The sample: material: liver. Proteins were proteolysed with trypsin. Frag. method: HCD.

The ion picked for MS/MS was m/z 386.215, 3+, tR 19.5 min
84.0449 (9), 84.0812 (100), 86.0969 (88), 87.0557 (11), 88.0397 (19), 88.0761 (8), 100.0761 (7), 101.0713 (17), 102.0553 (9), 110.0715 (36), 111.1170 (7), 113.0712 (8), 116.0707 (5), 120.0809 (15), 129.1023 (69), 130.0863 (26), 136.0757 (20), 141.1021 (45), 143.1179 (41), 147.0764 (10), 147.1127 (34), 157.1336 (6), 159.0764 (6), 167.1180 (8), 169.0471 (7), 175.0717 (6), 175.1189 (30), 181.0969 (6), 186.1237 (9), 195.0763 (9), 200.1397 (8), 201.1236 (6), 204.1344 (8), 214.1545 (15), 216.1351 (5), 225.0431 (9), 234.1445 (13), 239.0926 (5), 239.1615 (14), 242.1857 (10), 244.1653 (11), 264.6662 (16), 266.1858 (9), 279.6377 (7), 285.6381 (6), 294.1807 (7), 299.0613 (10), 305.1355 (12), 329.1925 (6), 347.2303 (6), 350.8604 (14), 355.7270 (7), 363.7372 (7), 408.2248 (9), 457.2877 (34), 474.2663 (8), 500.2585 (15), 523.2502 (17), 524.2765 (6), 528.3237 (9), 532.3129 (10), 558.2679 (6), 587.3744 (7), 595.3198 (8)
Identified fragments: 147.1127 = y1 +K, 234.1445 = y2 +S, 347.2303 = y3 +L, 186.1237 = b1 +[Carbamidomethyl]-K, 129.1023 = y1-H2O, 130.0863 = y1-NH3, 216.1351 = y2-H2O, 84.0812 = K-NH3 immonium, 86.0969 = L/I immonium, 88.0397 = D immonium, 110.0715 = H immonium
Matches:
- [Carbamidomethyl]-KDAHSTLLSK, outside chance
- KDAH[Carbamidomethyl]STLLSK, outside chance